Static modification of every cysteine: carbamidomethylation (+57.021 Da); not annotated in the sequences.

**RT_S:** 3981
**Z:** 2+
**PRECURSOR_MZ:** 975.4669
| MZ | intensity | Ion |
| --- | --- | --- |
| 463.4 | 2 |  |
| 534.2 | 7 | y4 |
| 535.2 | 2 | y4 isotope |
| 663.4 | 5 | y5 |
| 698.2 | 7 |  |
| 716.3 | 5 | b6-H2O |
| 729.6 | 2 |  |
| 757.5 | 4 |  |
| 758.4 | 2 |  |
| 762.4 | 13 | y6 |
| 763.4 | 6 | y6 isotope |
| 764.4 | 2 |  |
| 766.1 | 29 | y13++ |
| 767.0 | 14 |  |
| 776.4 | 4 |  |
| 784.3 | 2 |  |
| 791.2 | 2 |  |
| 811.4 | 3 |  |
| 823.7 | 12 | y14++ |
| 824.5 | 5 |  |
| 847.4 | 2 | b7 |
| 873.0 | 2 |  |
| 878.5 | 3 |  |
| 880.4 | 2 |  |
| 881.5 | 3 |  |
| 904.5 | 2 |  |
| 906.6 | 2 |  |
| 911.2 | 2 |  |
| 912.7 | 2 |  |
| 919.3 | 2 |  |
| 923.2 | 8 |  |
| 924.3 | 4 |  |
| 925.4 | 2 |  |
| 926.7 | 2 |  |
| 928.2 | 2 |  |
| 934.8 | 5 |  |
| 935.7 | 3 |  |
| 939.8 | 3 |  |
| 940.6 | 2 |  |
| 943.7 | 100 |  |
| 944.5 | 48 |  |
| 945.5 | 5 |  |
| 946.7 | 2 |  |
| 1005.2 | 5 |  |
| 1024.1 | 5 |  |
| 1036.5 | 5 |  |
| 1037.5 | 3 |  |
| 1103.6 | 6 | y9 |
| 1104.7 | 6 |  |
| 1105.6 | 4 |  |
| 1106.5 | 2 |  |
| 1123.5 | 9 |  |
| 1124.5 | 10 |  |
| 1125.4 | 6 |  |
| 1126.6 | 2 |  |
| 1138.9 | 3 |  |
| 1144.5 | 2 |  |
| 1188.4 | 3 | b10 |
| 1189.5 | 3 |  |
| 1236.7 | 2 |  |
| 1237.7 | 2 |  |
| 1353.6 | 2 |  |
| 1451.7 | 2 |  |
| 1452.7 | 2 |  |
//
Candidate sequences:
1. (ac)-M(ox)DDGTRIPEDVEVFLR, 0.99
Modifications: acetylation on the N-terminus and oxidation on M1 | Share of listed intensity explained: 21% | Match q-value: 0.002 | Measured neutral mass: 1948.919 Da

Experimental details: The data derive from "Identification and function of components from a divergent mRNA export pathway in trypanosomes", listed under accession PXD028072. Sample source (organism): Trypanosoma cruzi Dm28c. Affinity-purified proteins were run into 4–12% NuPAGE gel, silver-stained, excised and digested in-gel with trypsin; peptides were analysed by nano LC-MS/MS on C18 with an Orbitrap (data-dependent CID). Experimental condition: strain: Dm28c; genotype: wild type. Digestion enzyme: trypsin. Mass spectrometer: LTQ Orbitrap XL ETD. Expect fragment mass errors of up to 0.5 m/z.